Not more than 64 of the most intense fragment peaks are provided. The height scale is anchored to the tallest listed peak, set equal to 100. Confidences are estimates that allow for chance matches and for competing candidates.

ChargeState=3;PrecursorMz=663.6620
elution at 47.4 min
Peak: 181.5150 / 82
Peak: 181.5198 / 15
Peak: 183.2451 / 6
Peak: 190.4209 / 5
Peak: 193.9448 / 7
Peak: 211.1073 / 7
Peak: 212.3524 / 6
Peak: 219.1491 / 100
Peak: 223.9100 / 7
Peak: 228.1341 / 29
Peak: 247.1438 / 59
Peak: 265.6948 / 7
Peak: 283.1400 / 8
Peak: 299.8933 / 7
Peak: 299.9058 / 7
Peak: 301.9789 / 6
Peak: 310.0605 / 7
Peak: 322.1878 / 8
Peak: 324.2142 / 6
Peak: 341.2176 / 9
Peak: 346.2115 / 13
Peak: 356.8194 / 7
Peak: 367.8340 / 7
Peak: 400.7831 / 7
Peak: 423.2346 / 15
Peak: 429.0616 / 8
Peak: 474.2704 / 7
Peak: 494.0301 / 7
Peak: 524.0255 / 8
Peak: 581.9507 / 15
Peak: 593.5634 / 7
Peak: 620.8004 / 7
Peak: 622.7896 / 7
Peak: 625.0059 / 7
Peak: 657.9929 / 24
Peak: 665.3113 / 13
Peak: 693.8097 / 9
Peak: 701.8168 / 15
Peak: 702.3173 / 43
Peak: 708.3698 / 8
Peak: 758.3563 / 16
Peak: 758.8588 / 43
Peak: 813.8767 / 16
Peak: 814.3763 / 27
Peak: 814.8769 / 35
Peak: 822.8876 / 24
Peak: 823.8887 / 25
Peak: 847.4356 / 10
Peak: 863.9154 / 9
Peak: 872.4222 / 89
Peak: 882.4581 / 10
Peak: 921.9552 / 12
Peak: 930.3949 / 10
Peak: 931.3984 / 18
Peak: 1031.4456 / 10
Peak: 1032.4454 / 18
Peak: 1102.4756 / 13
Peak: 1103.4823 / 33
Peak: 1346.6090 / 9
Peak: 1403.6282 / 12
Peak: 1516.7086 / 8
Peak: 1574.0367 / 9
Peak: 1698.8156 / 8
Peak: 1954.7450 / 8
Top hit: FVVQIGDKATDYNDTFR
Confidence in the match: near certain
Formula: C89H133N23O29
Precursor error: +0.1 ppm
Matched intensity: 32%
Bond coverage: 9 of 16
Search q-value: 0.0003
Residues the ladder does not order: F1-V2, G6-K8, D11-D14, F16-R17
Matched peaks:
219.1491	a2
247.1438	b2
322.1878	y2
341.2176	VQI internal
346.2115	b3
423.2346	y3
474.2704	b4
701.8168	y12++
758.3563	y13++
813.8767	y14-NH3++
814.3763	y14-NH3++ isotope
814.8769	y14-NH3++ 2nd isotope
930.3949	y7
1031.4456	y8
1102.4756	y9

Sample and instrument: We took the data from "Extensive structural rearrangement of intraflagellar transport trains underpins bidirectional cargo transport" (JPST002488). Organism(s): Chlamydomonas reinhardtii. The sample: strain: CC-4422 (dhc1b-3, mt+); genotype: dhc1b-3 temperature-sensitive dynein-2 heavy chain mutant; material: cilia; treatment: 34 °C for 10 hours, in situ DSSO cross-linking; medium: Tris-acetate-phosphate (TAP); extract: DSSO cross-linked peptides, size exclusion chromatography fraction; fraction: SEC C4. Digestion: trypsin. Tandem mass spectra were obtained on Orbitrap Eclipse.